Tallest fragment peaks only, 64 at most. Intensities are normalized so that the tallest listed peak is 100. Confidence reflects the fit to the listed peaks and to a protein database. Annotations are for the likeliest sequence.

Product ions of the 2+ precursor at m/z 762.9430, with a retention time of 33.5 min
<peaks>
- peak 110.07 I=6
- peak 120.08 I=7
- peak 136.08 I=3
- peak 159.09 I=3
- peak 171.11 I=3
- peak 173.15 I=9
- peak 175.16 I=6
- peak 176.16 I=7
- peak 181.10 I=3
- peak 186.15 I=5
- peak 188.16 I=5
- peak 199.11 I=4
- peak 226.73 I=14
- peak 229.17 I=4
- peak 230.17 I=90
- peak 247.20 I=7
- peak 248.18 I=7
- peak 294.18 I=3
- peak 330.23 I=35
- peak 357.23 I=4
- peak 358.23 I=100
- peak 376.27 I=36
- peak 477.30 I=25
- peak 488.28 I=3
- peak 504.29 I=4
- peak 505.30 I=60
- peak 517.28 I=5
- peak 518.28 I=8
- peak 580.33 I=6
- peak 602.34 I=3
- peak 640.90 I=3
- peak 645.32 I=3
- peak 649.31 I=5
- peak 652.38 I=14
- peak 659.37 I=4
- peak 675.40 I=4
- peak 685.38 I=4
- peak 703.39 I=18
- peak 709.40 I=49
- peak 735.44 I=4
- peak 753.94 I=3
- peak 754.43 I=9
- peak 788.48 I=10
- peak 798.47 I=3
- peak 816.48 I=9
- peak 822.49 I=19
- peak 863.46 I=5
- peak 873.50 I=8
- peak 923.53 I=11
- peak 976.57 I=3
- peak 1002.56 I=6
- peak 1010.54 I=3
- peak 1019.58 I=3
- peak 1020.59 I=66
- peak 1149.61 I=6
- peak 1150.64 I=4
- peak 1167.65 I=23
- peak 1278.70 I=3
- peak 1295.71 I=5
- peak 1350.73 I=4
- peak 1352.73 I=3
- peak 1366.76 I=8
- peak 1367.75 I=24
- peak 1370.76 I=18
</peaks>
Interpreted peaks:
120.08: immonium F
171.11: int IG
181.10: int PT-18
199.11: int PT
230.17: tag ion
330.23: a1
358.23: b1
376.27: y1
477.30: a2
505.30: b2
602.34: b3
645.32: int PTIGFE
652.38: y3
675.40: a4
685.38: b4-18
703.39: b4
709.40: y4
753.94: precursor-18(2+)
754.43: precursor-17(2+)
788.48: a5
798.47: b5-18
816.48: b5
822.49: y5
873.50: b6
923.53: y6
1002.56: b7-18
1149.61: b8
1150.64: y8-17
1167.65: y8
Peptide call: (+229.16)-QFPTIGFEK(+229.16)
Chance of being right: 0.99
PTMs: a TMT 6/10/11-plex tag on the N-terminus and a TMT 6/10/11-plex tag on K9
Precursor mass error: -2.6 ppm
Cleavages seen: 7 of 8
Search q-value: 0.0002
Residues whose order the peaks leave open: F7-E8

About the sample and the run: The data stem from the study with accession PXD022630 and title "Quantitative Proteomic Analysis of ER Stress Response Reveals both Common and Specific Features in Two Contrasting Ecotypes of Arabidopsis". This sample is of Arabidopsis thaliana origin. Experimental condition: material: whole seedlings. Digestion was done with trypsin. MS instrument: Q Exactive | fragmentation: HCD.